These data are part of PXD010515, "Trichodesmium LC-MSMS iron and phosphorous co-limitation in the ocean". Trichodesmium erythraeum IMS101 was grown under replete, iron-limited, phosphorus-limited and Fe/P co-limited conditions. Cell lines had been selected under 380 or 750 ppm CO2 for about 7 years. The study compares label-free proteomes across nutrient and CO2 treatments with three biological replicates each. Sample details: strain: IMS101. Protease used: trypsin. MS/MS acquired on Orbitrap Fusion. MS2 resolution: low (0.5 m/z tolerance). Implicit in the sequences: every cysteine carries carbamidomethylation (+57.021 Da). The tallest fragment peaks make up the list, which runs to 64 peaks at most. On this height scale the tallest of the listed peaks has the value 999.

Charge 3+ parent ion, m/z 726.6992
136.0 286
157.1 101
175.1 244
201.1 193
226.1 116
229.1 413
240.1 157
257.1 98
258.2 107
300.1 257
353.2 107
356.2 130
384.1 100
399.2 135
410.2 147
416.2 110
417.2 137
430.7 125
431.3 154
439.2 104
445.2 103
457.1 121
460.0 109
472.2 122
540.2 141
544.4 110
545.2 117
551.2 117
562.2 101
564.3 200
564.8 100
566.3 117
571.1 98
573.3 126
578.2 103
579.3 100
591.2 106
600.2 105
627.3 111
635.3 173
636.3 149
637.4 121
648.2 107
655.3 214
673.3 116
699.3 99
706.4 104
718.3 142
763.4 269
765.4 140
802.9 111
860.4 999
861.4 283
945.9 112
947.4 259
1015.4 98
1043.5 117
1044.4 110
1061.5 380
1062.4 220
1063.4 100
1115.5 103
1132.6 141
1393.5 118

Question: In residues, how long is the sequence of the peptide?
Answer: 20 amino acid residues.

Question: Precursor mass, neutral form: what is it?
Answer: 2177.076 Da [(m/z − 1.00728) × 3].

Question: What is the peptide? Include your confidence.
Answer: VEAVGQALDYANSPQAFLER
Confidence: 99%

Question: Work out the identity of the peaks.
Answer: immonium Y = 136.0, y1-18 = 157.1, y1 = 175.1, a2 = 201.1, b2 = 229.1, b3 = 300.1, b4 = 399.2, y3 = 417.2, y7^2 = 430.7, y4 = 564.3, a7 = 627.3, y5 = 635.3, y11^2 = 648.2, b7 = 655.3, b14-18^2 = 699.3, y6 = 763.4, y7 = 860.4, y7 isotope = 861.4, y8 = 947.4, y9-18 = 1043.5, y9 = 1061.5, y9 isotope = 1062.4, y10-17 = 1115.5, y10 = 1132.6

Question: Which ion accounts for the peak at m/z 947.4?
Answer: m/z 947.4 = y8; the last 8 residues (SPQAFLER), charge 1+.

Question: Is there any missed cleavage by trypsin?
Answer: No site was missed.

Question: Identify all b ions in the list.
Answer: b2, b3, b4 and b7.